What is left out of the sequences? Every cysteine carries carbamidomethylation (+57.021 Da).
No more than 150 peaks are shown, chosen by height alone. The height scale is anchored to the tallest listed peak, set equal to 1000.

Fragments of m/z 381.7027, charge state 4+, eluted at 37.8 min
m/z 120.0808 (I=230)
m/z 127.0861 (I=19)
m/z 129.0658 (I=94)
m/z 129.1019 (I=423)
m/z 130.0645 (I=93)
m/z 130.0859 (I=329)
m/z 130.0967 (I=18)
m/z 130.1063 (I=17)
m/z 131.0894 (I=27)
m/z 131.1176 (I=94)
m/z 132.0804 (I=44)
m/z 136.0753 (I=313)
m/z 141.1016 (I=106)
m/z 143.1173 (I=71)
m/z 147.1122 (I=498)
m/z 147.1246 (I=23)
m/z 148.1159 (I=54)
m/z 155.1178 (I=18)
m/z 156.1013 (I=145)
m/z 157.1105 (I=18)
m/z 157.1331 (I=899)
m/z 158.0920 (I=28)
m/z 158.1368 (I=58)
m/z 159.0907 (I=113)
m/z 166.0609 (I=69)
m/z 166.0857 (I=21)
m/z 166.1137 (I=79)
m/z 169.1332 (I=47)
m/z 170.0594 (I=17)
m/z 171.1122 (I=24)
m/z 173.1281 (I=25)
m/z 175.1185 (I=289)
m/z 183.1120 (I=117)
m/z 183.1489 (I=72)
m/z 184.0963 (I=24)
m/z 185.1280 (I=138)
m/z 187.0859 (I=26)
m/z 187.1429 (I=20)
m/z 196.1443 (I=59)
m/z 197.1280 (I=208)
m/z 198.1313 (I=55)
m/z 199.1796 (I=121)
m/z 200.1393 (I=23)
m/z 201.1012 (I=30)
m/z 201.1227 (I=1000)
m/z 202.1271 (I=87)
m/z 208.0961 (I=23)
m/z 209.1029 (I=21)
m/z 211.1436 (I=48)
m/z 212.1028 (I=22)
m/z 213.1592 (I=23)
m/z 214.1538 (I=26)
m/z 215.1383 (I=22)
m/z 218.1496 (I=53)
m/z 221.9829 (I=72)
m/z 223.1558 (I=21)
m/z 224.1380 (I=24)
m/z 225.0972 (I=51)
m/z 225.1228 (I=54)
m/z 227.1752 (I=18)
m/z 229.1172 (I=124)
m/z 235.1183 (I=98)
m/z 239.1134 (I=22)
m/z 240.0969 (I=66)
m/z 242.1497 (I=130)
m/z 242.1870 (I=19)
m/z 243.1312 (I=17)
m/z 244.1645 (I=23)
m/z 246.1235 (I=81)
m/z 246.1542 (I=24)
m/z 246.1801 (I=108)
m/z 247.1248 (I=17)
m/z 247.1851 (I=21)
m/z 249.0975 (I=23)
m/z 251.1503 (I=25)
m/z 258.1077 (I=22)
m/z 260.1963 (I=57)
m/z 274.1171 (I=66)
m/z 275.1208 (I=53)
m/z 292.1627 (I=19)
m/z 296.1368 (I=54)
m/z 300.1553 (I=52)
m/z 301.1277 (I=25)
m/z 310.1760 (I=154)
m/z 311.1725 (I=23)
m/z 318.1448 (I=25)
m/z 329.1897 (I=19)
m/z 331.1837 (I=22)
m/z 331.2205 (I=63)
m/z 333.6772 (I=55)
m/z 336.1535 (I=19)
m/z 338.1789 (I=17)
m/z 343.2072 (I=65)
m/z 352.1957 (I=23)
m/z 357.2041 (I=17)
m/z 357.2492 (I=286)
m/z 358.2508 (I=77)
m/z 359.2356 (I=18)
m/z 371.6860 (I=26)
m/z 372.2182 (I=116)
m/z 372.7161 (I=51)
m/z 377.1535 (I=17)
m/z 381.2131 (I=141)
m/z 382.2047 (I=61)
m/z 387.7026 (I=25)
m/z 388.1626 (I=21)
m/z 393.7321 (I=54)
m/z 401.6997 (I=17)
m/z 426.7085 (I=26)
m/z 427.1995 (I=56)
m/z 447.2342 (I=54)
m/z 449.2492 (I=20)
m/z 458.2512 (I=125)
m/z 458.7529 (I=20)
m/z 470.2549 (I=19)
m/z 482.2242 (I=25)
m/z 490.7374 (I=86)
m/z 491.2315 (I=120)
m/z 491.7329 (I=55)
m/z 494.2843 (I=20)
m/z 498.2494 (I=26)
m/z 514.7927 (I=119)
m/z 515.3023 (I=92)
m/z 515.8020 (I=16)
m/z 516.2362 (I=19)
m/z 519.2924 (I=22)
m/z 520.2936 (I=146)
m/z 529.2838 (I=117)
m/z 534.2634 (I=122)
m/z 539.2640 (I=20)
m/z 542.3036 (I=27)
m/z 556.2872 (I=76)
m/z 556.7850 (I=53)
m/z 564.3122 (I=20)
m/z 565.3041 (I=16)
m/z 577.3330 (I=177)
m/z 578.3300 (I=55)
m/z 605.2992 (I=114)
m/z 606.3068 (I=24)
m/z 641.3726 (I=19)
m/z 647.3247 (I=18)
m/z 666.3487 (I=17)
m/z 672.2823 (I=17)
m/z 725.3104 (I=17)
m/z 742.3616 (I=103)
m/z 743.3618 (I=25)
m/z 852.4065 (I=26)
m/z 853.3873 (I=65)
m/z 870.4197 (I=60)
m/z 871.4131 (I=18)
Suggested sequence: ALDILQQHASHYK
Estimated probability: 99%
Modified residues: none; Elemental formula: C68H106N20O20; Precursor error: -4.9 ppm; Share of listed intensity explained: 36%; Bond coverage: 10 of 12; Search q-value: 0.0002
Annotated peaks: y1 = 147.1122, y2 = 310.1760, y3 = 447.2342, y4 = 534.2634, y5 = 605.2992, y6 = 742.3616, y6(2+) = 371.6860, y7 = 870.4197, y9(2+) = 556.2872, b2 = 185.1280, b3 = 300.1553, y1-18 = 129.1019, y1-17 = 130.0859, y2-18 = 292.1627, y7-18 = 852.4065, y7-17 = 853.3873, y7-18(2+) = 426.7085, y7-17(2+) = 427.1995, y8-18(2+) = 490.7374, y8-17(2+) = 491.2315, a2 = 157.1331, HAS internal = 296.1368, SHY internal = 388.1626, immonium Y = 136.0753, y1-17+i = 131.0894, y1+i = 148.1159, a2+i = 158.1368, y8-17(2+)+i = 491.7329, y9(2+)+i = 556.7850, y5+i = 606.3068, y6+i = 743.3618

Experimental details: The sample was prepared from Mus musculus. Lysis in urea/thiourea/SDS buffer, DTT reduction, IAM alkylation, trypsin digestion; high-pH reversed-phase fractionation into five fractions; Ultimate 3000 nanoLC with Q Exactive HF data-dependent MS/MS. Sample details: material: male germ cells; fraction: fraction 4. The proteins underwent trypsin digestion. Spectra were recorded on Q Exactive HF using HCD fragmentation.